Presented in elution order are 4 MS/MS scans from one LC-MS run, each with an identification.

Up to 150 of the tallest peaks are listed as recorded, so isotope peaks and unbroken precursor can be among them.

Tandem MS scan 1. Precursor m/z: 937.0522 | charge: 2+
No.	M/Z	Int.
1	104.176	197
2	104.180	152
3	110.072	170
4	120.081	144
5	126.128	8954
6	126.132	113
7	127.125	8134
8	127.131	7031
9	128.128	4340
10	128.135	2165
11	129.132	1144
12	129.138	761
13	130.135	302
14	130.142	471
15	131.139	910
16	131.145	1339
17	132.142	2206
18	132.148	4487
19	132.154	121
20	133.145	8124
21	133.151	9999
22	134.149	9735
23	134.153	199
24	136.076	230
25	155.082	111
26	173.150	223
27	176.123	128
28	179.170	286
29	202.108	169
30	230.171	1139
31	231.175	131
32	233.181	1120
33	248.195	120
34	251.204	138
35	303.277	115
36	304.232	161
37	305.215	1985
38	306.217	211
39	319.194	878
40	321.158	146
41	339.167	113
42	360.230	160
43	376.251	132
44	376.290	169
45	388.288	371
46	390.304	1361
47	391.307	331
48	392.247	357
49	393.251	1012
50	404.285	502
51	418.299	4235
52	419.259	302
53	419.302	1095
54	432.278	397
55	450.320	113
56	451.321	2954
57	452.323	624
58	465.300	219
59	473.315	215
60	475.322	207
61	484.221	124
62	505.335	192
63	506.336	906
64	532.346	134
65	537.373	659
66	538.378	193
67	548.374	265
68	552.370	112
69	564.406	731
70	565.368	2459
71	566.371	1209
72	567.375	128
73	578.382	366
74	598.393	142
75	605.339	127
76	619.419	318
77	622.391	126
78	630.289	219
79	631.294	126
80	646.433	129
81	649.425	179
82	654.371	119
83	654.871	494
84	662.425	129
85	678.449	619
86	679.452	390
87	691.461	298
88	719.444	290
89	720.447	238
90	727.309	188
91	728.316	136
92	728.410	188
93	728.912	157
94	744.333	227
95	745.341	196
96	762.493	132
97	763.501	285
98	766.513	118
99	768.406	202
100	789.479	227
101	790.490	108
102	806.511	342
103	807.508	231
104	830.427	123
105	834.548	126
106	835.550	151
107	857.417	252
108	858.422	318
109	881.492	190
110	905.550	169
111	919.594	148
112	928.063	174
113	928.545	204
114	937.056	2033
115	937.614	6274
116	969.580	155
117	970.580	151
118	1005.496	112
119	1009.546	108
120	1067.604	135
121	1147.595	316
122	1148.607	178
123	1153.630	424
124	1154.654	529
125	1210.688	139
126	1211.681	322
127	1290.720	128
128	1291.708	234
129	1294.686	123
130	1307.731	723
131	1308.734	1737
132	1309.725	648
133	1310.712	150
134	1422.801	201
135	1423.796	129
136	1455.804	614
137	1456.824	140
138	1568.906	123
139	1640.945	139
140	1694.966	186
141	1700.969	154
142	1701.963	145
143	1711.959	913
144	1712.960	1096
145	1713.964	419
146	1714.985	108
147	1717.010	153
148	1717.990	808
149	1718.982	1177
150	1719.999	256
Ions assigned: 451.321 (y1), 564.406 (y2), 678.449 (y3), 806.511 (y4), 969.580 (y5), 1210.688 (y8), 1307.731 (y9), 654.371 (y9++), 418.299 (b1), 565.368 (b2), 662.425 (b3), 719.444 (b4), 789.479 (y4-NH3), 1290.720 (y9-NH3), 390.304 (a1), 537.373 (a2), 339.167 (internal PGPS), 630.289 (internal PGPSYQ), 120.081 (Imm-F), 136.076 (Imm-Y), 305.215 (tag ion), 126.128 (reporter), 126.132 (reporter), 127.125 (reporter), 127.131 (reporter), 128.128 (reporter), 128.135 (reporter), 129.132 (reporter), 129.138 (reporter), 130.135 (reporter), 130.142 (reporter), 131.139 (reporter), 131.145 (reporter), 132.142 (reporter), 132.148 (reporter), 132.154 (reporter), 133.145 (reporter), 133.151 (reporter), 134.149 (reporter), 134.153 (reporter), 306.217 (tag ion iso1), 391.307 (a1 iso1), 419.302 (b1 iso1), 452.323 (y1 iso1), 538.378 (a2 iso1), 566.371 (b2 iso1), 567.375 (b2 iso2), 631.294 (internal PGPSYQ iso1), 654.871 (y9++ iso1), 679.452 (y3 iso1), 720.447 (b4 iso1), 807.508 (y4 iso1), 970.580 (y5 iso1), 1211.681 (y8 iso1), 1308.734 (y9 iso1)
Peptide matches:
  [+304.2071]-LFPGPSYQNIK[+304.2071] isolated at M+1 (99%)
Mods: a TMTpro tag on the N-terminus and a TMTpro tag on K11
Elemental formula: C76[13C]14H140N16[15N]4O22
Monoisotopic mass: 1871.0802 Da
Protein: Baculoviral IAP repeat-containing protein 2 (BIRC2, Q13490)
Protein positions: 9-19

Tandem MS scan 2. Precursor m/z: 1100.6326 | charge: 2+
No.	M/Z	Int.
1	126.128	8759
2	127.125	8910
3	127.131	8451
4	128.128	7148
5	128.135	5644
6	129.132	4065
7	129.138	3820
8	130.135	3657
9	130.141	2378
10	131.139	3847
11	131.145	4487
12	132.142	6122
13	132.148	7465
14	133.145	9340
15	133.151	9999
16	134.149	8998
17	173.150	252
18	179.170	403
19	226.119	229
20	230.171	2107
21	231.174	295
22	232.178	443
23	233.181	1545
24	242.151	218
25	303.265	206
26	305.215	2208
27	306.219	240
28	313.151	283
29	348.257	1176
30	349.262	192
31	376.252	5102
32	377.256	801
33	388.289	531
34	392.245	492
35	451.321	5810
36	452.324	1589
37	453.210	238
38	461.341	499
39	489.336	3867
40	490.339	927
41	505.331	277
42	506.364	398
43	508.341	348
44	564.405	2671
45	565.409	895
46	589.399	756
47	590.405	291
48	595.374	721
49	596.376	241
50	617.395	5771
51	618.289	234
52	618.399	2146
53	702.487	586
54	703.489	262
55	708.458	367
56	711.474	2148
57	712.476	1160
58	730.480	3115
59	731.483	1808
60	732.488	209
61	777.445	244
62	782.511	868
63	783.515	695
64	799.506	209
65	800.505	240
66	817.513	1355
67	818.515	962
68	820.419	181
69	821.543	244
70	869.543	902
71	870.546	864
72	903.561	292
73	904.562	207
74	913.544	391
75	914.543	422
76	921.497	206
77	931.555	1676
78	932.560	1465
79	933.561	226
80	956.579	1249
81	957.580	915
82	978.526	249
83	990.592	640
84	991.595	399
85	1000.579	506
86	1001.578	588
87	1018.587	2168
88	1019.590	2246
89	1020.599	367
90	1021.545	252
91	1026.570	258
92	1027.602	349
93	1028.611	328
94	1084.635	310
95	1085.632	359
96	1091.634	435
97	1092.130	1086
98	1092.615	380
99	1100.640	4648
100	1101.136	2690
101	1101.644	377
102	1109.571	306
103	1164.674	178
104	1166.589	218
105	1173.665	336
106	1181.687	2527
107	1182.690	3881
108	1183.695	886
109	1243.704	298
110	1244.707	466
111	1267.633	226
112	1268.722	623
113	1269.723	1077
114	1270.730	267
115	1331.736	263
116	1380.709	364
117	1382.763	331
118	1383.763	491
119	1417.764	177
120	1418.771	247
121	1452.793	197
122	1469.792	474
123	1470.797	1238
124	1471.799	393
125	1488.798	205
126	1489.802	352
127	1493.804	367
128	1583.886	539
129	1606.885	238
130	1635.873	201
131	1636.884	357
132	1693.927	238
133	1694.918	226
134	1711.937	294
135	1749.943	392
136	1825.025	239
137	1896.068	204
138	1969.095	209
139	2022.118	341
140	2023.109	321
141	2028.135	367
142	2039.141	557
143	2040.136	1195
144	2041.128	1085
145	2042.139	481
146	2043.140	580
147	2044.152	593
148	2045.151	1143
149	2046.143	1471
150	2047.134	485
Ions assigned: 451.321 (y1), 564.405 (y2), 711.474 (y3), 782.511 (y4), 869.543 (y5), 956.579 (y6), 1084.635 (y8), 1181.687 (y9), 1268.722 (y10), 1382.763 (y11), 1469.792 (y12), 376.252 (b1), 489.336 (b2), 617.395 (b3), 730.480 (b4), 817.513 (b5), 931.555 (b6), 1018.587 (b7), 1243.704 (b10), 1417.764 (b12), 1488.798 (b13), 1635.873 (b14), 799.506 (b5-H2O), 913.544 (b6-H2O), 1000.579 (b7-H2O), 1470.797 (b13-H2O), 348.257 (a1), 461.341 (a2), 589.399 (a3), 702.487 (a4), 903.561 (a6), 990.592 (a7), 1091.634 (p-NH3++), 226.119 (internal PGA), 242.151 (internal LQ), 313.151 (internal SPGA), 305.215 (tag ion), 126.128 (reporter), 127.125 (reporter), 127.131 (reporter), 128.128 (reporter), 128.135 (reporter), 129.132 (reporter), 129.138 (reporter), 130.135 (reporter), 130.141 (reporter), 131.139 (reporter), 131.145 (reporter), 132.142 (reporter), 132.148 (reporter), 133.145 (reporter), 133.151 (reporter), 134.149 (reporter), 306.219 (tag ion iso1), 349.262 (a1 iso1), 377.256 (b1 iso1), 452.324 (y1 iso1), 490.339 (b2 iso1), 565.409 (y2 iso1), 590.405 (a3 iso1), 618.399 (b3 iso1), 703.489 (a4 iso1), 712.476 (y3 iso1), 731.483 (b4 iso1), 732.488 (b4 iso2), 783.515 (y4 iso1), 800.505 (b5-H2O iso1), 818.515 (b5 iso1), 870.546 (y5 iso1), 904.562 (a6 iso1), 914.543 (b6-H2O iso1), 932.560 (b6 iso1), 933.561 (b6 iso2), 957.580 (y6 iso1), 991.595 (a7 iso1), 1001.578 (b7-H2O iso1), 1019.590 (b7 iso1), 1020.599 (b7 iso2), 1085.632 (y8 iso1), 1092.130 (p-NH3++ iso1), 1182.690 (y9 iso1), 1183.695 (y9 iso2), 1244.707 (b10 iso1), 1269.723 (y10 iso1), 1270.730 (y10 iso2), 1383.763 (y11 iso1), 1418.771 (b12 iso1), 1471.799 (b13-H2O iso1), 1489.802 (b13 iso1), 1636.884 (b14 iso1)
Peptide matches:
  [+304.2071]-ALQLSNSPGASSAFLK[+304.2071] isolated at M+1 (90%)
Mods: a TMTpro tag on the N-terminus and a TMTpro tag on K16
Elemental formula: C86[13C]14H165N21[15N]4O29
Monoisotopic mass: 2198.2556 Da
Protein: A-kinase anchor protein 13 (AKAP13, Q12802)
Protein positions: 977-992

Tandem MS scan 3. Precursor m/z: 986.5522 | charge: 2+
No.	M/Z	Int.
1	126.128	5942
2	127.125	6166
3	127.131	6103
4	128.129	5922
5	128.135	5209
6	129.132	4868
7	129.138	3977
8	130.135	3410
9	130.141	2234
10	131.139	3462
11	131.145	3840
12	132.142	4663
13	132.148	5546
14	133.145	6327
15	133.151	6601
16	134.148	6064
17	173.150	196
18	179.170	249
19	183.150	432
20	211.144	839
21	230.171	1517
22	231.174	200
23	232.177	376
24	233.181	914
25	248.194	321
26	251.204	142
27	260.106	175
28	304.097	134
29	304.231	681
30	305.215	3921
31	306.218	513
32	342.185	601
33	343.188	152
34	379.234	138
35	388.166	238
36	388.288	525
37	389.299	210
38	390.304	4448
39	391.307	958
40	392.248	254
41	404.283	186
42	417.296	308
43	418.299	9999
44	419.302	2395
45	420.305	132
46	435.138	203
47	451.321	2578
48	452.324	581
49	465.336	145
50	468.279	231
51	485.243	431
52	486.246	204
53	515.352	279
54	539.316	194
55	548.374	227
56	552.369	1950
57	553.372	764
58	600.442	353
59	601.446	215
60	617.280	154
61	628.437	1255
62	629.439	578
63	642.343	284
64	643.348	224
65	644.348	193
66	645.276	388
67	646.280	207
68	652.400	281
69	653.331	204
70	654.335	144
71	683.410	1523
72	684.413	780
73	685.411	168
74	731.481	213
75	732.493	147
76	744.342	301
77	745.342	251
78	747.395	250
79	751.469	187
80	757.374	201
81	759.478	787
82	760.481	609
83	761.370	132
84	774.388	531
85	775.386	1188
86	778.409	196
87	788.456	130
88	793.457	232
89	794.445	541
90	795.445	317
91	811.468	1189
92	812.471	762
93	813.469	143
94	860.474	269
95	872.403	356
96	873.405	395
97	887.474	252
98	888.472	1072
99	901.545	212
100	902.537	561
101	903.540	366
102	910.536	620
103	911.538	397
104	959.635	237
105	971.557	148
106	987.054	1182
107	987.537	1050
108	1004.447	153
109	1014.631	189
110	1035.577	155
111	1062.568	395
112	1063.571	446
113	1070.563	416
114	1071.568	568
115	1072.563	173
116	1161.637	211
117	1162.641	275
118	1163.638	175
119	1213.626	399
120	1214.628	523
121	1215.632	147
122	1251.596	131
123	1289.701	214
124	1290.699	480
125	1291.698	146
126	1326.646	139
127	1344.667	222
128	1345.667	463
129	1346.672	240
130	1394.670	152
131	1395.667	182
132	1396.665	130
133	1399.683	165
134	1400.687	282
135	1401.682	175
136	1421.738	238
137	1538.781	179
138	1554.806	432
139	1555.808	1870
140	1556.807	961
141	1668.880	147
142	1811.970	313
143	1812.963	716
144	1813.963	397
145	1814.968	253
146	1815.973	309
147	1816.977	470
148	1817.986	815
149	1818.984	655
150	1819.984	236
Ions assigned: 451.321 (y1), 552.369 (y2), 683.410 (y3), 811.468 (y4), 910.536 (y5), 1070.563 (y6), 1213.626 (y7), 1344.667 (y8), 1554.806 (y10), 418.299 (b1), 515.352 (b2), 628.437 (b3), 759.478 (b4), 902.537 (b5), 1062.568 (b6), 1161.637 (b7), 1289.701 (b8), 793.457 (y4-H2O), 794.445 (y4-NH3), 1326.646 (y8-H2O), 390.304 (a1), 600.442 (a3), 731.481 (a4), 183.150 (internal PL-CO), 211.144 (internal PL), 260.106 (internal C[+57.0215]V), 304.097 (internal E[+14.0157]C[+57.0215]), 342.185 (internal PLM), 388.166 (internal C[+57.0215]VQ), 435.138 (internal ME[+14.0157]C[+57.0215]), 485.243 (internal PLME[+14.0157]), 645.276 (internal PLME[+14.0157]C[+57.0215]), 744.342 (internal PLME[+14.0157]C[+57.0215]V), 305.215 (tag ion), 126.128 (reporter), 127.125 (reporter), 127.131 (reporter), 128.129 (reporter), 128.135 (reporter), 129.132 (reporter), 129.138 (reporter), 130.135 (reporter), 130.141 (reporter), 131.139 (reporter), 131.145 (reporter), 132.142 (reporter), 132.148 (reporter), 133.145 (reporter), 133.151 (reporter), 134.148 (reporter), 306.218 (tag ion iso1), 343.188 (internal PLM iso1), 391.307 (a1 iso1), 419.302 (b1 iso1), 420.305 (b1 iso2), 452.324 (y1 iso1), 486.246 (internal PLME[+14.0157] iso1), 553.372 (y2 iso1), 601.446 (a3 iso1), 629.439 (b3 iso1), 646.280 (internal PLME[+14.0157]C[+57.0215] iso1), 684.413 (y3 iso1), 685.411 (y3 iso2), 745.342 (internal PLME[+14.0157]C[+57.0215]V iso1), 760.481 (b4 iso1), 795.445 (y4-NH3 iso1), 812.471 (y4 iso1), 813.469 (y4 iso2), 903.540 (b5 iso1), 911.538 (y5 iso1), 1063.571 (b6 iso1), 1162.641 (b7 iso1), 1163.638 (b7 iso2), 1214.628 (y7 iso1), 1215.632 (y7 iso2)
Peptide matches:
  [+304.2071]-LPLME[+14.0157]C[+57.0215]VQMTK[+304.2071] (90%)
Mods: a TMTpro tag on the N-terminus, methylation on E5, carbamidomethylation on C6 and a TMTpro tag on K11
Elemental formula: C74[13C]14H152N16[15N]4O23S3
Monoisotopic mass: 1971.0852 Da
Protein: ATP-dependent 6-phosphofructokinase, liver type (PFKL, P17858)
Protein positions: 346-356

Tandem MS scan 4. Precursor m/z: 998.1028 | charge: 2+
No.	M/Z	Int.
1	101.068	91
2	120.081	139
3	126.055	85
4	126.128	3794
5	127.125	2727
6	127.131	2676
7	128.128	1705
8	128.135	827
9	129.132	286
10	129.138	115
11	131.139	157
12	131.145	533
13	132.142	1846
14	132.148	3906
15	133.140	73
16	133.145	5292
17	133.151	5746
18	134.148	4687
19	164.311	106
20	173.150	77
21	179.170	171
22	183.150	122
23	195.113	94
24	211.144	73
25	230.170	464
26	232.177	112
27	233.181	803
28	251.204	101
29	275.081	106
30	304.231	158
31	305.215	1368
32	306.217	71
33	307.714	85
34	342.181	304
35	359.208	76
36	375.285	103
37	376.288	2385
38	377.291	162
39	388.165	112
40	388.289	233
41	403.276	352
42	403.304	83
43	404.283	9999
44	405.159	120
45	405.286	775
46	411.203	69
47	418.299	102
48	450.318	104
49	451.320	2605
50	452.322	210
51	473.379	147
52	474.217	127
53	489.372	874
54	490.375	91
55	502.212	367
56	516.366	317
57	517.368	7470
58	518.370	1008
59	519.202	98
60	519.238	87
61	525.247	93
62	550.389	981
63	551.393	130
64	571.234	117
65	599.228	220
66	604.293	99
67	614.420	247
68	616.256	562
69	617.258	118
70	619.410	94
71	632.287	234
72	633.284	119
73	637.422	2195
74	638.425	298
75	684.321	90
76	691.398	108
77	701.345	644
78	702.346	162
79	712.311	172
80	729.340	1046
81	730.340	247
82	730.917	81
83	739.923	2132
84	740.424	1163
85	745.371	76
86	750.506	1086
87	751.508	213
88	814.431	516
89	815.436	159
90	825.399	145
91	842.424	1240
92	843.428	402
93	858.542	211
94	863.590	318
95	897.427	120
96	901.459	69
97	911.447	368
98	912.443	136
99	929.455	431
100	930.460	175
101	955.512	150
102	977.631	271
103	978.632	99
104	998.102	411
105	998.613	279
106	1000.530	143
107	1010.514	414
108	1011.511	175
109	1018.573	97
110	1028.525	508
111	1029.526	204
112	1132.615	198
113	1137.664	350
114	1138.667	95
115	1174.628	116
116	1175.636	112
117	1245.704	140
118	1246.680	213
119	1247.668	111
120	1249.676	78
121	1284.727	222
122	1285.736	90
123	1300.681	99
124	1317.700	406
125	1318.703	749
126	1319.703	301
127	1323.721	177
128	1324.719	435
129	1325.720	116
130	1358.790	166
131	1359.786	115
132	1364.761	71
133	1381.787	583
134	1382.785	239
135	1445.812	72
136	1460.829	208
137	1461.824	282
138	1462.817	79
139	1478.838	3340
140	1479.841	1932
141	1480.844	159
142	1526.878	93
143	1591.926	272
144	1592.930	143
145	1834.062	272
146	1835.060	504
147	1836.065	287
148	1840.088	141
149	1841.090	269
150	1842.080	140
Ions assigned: 451.320 (y1), 550.389 (y2), 637.422 (y3), 750.506 (y4), 863.590 (y5), 977.631 (y6), 1137.664 (y7), 1284.727 (y8), 1381.787 (y9), 691.398 (y9++), 1478.838 (y10), 739.923 (y10++), 1591.926 (y11), 404.283 (b1), 517.368 (b2), 614.420 (b3), 858.542 (b5), 1018.573 (b6), 1132.615 (b7), 1245.704 (b8), 1358.790 (b9), 1445.812 (b10), 619.410 (y3-H2O), 1364.761 (y9-NH3), 1460.829 (y10-H2O), 1461.824 (y10-NH3), 730.917 (y10-H2O++), 1526.878 (b11-H2O), 376.288 (a1), 489.372 (a2), 998.102 (p++), 183.150 (internal IP-CO), 195.113 (internal PP), 211.144 (internal IP), 275.081 (internal C[+57.0215]N), 342.181 (internal PPF), 388.165 (internal C[+57.0215]NL), 405.159 (internal PFC[+57.0215]), 502.212 (internal PPFC[+57.0215]), 519.202 (internal PFC[+57.0215]N), 616.256 (internal PPFC[+57.0215]N), 632.287 (internal PFC[+57.0215]NL), 729.340 (internal PPFC[+57.0215]NL), 745.371 (internal PFC[+57.0215]NLL), 120.081 (Imm-F), 305.215 (tag ion), 126.128 (reporter), 127.125 (reporter), 127.131 (reporter), 128.128 (reporter), 128.135 (reporter), 129.132 (reporter), 129.138 (reporter), 131.139 (reporter), 131.145 (reporter), 132.142 (reporter), 132.148 (reporter), 133.140 (reporter), 133.145 (reporter), 133.151 (reporter), 134.148 (reporter), 306.217 (tag ion iso1), 377.291 (a1 iso1), 405.286 (b1 iso1), 452.322 (y1 iso1), 490.375 (a2 iso1), 518.370 (b2 iso1), 551.393 (y2 iso1), 617.258 (internal PPFC[+57.0215]N iso1), 633.284 (internal PFC[+57.0215]NL iso1), 638.425 (y3 iso1), 730.340 (internal PPFC[+57.0215]NL iso1), 740.424 (y10++ iso1), 751.508 (y4 iso1), 978.632 (y6 iso1), 998.613 (p++ iso1), 1138.667 (y7 iso1), 1285.736 (y8 iso1), 1359.786 (b9 iso1), 1382.785 (y9 iso1), 1462.817 (y10-NH3 iso1), 1479.841 (y10 iso1), 1480.844 (y10 iso2), 1592.930 (y11 iso1)
Peptide matches:
  [+304.2071]-VIPPFC[+57.0215]NLLSVK[+304.2071] (99%)
Mods: a TMTpro tag on the N-terminus, carbamidomethylation on C6 and a TMTpro tag on K12
Elemental formula: C81[13C]14H157N17[15N]4O22S
Monoisotopic mass: 1994.1884 Da
Protein: Importin subunit alpha-4 (KPNA3, O00505)
Protein positions: 412-423

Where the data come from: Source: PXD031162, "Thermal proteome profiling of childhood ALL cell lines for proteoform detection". organism=Homo sapiens. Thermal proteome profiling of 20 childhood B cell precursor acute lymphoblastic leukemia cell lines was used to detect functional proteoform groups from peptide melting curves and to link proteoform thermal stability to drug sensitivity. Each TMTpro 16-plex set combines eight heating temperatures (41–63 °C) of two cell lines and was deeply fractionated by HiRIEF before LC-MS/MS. Cells heated 3 min at 8 temperatures (41–63 °C), freeze-thaw lysis, soluble fraction digested with Lys-C/trypsin, TMTpro 16-plex labeled (two cell lines per set), HiRIEF fractionation (pI 3-10), nanoLC C18 on Q Exactive HF, DDA top5 HCD. The sample: material: cells; health: childhood B cell precursor acute lymphoblastic leukemia; extract: soluble protein after heat treatment; fraction: 56. The proteins were cleaved with trypsin. MS/MS on Q Exactive HF, fragmentation by HCD.